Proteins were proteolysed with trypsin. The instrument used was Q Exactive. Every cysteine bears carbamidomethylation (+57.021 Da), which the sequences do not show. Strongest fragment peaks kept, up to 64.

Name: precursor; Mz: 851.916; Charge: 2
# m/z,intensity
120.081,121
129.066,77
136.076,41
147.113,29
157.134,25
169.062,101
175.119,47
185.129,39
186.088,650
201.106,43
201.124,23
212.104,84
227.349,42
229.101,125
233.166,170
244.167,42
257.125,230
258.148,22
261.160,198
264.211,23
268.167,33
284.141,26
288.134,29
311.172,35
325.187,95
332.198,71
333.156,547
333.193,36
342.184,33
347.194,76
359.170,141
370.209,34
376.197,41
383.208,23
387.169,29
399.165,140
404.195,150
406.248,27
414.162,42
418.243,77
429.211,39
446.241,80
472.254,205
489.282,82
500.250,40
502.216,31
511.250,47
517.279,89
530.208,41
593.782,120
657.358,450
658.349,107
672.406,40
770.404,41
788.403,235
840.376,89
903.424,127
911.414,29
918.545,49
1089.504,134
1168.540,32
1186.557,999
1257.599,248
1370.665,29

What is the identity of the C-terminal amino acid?
Lysine, i.e. K.

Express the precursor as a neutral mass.
Subtract 1.00728 from the m/z and multiply the result by 2: 1701.817 Da.

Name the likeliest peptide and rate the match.
GQFLAPWDMPNVAEK [0.99]

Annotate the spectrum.
m/z 120.081: Imm-F
m/z 147.113: y1
m/z 157.134: internal LA-CO
m/z 169.062: b2-NH3
m/z 185.129: internal LA
m/z 186.088: b2
m/z 201.106: internal MP-CO
m/z 212.104: internal PN
m/z 229.101: internal MP
m/z 233.166: internal FL-CO
m/z 258.148: y2-H2O
m/z 261.160: internal FL
m/z 284.141: internal PW
m/z 311.172: internal PNV
m/z 332.198: internal FLA
m/z 333.156: b3
m/z 347.194: y3
m/z 399.165: internal PWD
m/z 418.243: a4
m/z 429.211: b4-NH3
m/z 446.241: b4
m/z 489.282: a5
m/z 500.250: b5-NH3
m/z 511.250: internal PNVAE
m/z 517.279: b5
m/z 530.208: internal PWDM
m/z 593.782: y10 2+
m/z 657.358: y6
m/z 788.403: y7
m/z 903.424: y8
m/z 1089.504: y9
m/z 1168.540: y10-H2O
m/z 1186.557: y10
m/z 1257.599: y11

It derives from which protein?
2-dehydro-3-deoxyphosphooctonate aldolase (kdsA, A1B1E4), residues 138 to 152.

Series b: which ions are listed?
b2, b3, b4 and b5.